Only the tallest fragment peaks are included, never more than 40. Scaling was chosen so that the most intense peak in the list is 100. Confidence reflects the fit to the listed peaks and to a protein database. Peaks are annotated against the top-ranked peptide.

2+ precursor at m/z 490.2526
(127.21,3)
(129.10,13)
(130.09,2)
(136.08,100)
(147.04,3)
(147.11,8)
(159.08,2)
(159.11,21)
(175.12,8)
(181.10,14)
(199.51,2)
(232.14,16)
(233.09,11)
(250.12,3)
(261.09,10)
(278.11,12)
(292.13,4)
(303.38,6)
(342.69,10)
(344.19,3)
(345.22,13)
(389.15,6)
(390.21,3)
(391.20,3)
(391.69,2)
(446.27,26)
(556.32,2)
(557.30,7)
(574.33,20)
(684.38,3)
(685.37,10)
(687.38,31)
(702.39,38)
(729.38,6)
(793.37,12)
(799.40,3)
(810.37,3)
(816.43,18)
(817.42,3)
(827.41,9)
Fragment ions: y1 +R (175.12), y2 +G (232.14), y3 +L (345.22), y4 +T (446.27), y5 +Q (574.33), y6 +Q (702.39), y7 +N (816.43), b2 +YN (278.11), y5-H2O (556.32), y5-NH3 (557.30), y6-H2O (684.38), y6-NH3 (685.37), y6-H2O(2+) (342.69), y7-NH3 (799.40), b2-NH3 (261.09), b3-NH3 (389.15), a2 (250.12), immonium Y (136.08)
Putative IDs:
- YNQQTLGR (confidence 99%)
Theoretical neutral mass: 978.4883 Da; Explained intensity: 65%; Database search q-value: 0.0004; Source protein: Peroxisomal membrane protein 11A (Pex11a, A0A2B4T0J7); Location: 10-17; Taxon: Stylophora pistillata; Observed mass: 978.491 Da; Residues whose order the peaks leave open: none

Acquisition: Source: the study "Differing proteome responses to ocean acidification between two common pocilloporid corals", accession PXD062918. Species sampled: Stylophora pistillata. Sample details: material: whole body tissue; treatment: seawater pCO2 ~480 ppm (control); time: 62 days; medium: seawater at 28 C; method: Q Exactive HF, label-free. For digestion, trypsin was used. Fragmentation type: HCD.